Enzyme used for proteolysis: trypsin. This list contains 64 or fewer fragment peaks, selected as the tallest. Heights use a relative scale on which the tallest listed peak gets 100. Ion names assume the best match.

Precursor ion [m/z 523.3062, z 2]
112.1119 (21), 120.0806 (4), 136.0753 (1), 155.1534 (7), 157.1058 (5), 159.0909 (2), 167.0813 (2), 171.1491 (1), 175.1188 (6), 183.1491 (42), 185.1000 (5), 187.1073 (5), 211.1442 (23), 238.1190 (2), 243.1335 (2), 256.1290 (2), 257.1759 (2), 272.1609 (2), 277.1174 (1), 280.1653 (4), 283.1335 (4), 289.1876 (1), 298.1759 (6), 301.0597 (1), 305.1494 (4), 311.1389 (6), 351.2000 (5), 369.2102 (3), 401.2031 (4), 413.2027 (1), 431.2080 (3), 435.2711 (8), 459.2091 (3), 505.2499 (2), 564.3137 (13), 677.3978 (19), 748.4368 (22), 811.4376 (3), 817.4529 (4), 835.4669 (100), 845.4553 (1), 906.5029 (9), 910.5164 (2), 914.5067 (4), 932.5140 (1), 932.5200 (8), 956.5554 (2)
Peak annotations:
  175.1188 y1 +R
  435.2711 y3 +IF
  564.3137 y4 +E
  677.3978 y5 +L
  748.4368 y6 +A
  835.4669 y7 +S
  906.5029 y8 +A
  211.1442 b2 +[+26.0157]-IA
  298.1759 b3 +S
  369.2102 b4 +A
  817.4529 y7-H2O
  280.1653 b3-H2O
  351.2000 b4-H2O
  112.1119 a1
  183.1491 a2
  243.1335 internal LE
  272.1609 internal SAL
  401.2031 internal SALE
  120.0806 Imm-F
Rank 1: [+26.0157]-IASALEIFR [weak, 55%]
Precursor neutral mass: 1044.598 Da